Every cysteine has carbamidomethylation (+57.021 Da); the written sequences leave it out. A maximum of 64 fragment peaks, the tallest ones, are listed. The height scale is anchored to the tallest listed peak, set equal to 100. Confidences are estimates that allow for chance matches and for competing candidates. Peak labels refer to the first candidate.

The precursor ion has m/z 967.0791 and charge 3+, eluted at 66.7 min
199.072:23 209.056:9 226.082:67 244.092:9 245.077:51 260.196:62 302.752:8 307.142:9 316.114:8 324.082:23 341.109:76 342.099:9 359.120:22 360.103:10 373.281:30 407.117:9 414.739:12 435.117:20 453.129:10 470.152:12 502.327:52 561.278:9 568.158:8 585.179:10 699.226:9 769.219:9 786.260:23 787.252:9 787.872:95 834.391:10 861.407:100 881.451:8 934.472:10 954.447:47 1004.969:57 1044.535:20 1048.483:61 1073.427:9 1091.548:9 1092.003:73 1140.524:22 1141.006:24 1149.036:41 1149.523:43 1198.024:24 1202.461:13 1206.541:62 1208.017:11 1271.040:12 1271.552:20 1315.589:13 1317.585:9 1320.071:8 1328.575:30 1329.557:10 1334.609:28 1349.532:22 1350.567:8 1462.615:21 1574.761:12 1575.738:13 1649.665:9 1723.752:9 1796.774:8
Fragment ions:
y2+: 260.196
y3+: 373.281
y4+: 502.327
y7+: 881.451
y8+: 1044.535
y13+: 1574.761
y13++: 787.872
y14++: 861.407
y15++: 954.447
y16++: 1004.969
y17++: 1048.483
y18++: 1092.003
y19++: 1149.036
y20++: 1206.541
y21++: 1271.040
y22++: 1328.575
b2+: 244.092
b3+: 359.120
y19-NH3++: 1140.524
y20-NH3++: 1198.024
y22-NH3++: 1320.071
b2-H2O+: 226.082
b3-H2O+: 341.109
b3-NH3+: 342.099
b4-H2O+: 470.152
b5-H2O+: 585.179
b6-H2O+: 699.226
b7-H2O+: 786.260
b7-NH3+: 787.252
internal DE: 245.077
internal DED: 360.103
y21++ isotope: 1271.552
Proposed peptide: ENDEDNSSTWFGSDRDYTYDELLK [99%]
Mods: none | Theoretical neutral mass: 2898.2104 Da | Error: +1.7 ppm | Bond coverage: 15 of 23 | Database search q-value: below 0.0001 | Protein: Eukaryotic translation initiation factor 2 subunit 2 (eIF2beta, P41375) | Species: Drosophila melanogaster | Measured neutral mass: 2898.215 Da | Order not fixed by the main ion series: E1-N2, G12-D16, T18-D20, L23-K24

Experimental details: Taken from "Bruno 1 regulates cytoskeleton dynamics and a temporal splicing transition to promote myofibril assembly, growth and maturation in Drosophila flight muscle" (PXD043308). Sample species: Drosophila melanogaster. Sample conditions: material: flight muscle. Protein digestion was performed with trypsin. The instrument was Q Exactive HF, and the fragmentation method was HCD.